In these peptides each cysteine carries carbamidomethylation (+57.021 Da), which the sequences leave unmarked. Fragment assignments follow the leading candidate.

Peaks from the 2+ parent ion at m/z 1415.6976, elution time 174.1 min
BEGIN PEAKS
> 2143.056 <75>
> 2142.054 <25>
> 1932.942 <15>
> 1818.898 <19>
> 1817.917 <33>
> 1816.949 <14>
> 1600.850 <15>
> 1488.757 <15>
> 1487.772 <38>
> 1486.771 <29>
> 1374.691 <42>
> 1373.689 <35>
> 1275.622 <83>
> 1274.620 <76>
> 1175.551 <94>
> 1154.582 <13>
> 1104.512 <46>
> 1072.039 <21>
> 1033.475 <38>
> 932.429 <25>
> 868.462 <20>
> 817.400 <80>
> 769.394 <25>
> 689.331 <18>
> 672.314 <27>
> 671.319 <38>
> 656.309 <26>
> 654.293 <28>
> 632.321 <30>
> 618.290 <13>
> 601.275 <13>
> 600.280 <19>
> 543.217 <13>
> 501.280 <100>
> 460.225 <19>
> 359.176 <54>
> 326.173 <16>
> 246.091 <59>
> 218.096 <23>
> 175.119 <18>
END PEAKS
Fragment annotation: y1 +R 175.119, y4 +PQT 501.280, y5 +M 632.321, y7 +GQ 817.400, y8 +D 932.429, y9 +T 1033.475, y10 +A 1104.512, y11 +A 1175.551, y12 +V 1274.620, y13 +V 1373.689, y14 +L 1486.771, b2 +NM 246.091, b3 +I 359.176, b4 +T 460.225, b6 +GT 618.290, b7 +A 689.331, b6-H2O 600.280, b7-H2O 671.319, a2 218.096, internal-PLD 326.173, internal-PLDGCI 656.309, y12+i 1275.622, y13+i 1374.691, y14+i 1487.772
Match: NMITGTAPLDGCILVVAATDGQMPQTR - 99%
Elemental formula: C118H200N34O40S3
Error: -0.6 ppm
Intensity explained: 73%
Cleavages seen: 16 of 26
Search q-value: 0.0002
From protein: Elongation factor Tu, mitochondrial (TUFM, P84172)
Protein's organism: Gallus gallus
Neutral mass: 2829.381 Da
Residues the ladder does not order: N1-M2, G5-T6, P8-I13, G21-Q22, P24-T26

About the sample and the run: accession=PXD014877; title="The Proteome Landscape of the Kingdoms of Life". Conditions of this sample: organism: Gallus gallus; fraction: high-pH fraction 7. Peptides were generated by digestion with trypsin. MS2 spectra: HCD, acquired on Q Exactive.